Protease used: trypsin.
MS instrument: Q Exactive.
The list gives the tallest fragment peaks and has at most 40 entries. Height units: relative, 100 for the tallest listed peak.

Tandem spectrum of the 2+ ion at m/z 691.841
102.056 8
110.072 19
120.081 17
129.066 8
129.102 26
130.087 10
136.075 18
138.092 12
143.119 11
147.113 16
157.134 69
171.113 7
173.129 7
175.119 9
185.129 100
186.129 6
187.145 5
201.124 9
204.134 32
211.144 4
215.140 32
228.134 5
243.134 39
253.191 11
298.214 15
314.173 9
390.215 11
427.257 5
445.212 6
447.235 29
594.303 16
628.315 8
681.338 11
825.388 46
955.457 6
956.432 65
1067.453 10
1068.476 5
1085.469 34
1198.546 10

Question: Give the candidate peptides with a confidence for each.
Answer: LAIEMGSSFGWGK 0.99

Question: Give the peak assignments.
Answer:
102.06: Imm-E
120.08: Imm-F
129.10: y1-H2O
130.09: y1-NH3
147.11: y1
157.13: a2
185.13: b2
204.13: y2
215.14: internal IE-CO
243.13: internal IE
298.21: b3
314.17: internal AIE
390.22: y3
427.26: b4
445.21: internal AIEM
447.24: y4
594.30: y5
681.34: y6
825.39: y8
956.43: y9
1067.45: y10-H2O
1085.47: y10
1198.55: y11